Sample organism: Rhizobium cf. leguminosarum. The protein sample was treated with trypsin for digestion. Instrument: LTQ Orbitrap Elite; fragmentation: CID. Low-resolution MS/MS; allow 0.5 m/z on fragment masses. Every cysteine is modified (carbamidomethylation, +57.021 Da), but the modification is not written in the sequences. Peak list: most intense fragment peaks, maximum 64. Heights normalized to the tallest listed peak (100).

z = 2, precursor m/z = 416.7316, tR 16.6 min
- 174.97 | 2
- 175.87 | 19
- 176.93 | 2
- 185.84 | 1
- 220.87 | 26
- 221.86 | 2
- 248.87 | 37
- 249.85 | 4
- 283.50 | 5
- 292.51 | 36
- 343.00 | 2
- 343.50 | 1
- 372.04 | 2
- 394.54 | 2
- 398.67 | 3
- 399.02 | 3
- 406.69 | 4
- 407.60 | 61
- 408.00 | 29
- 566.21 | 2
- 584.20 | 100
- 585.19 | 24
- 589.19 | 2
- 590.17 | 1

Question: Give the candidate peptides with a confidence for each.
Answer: FTPDKPK
Certainty: 95%

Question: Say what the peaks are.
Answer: 372.04 (y3); 584.20 (y5); 292.51 (y5++); 343.00 (y6++); 248.87 (b2); 589.19 (b5); 220.87 (a2); 407.60 (precursor-H2O++); 585.19 (y5 isotope)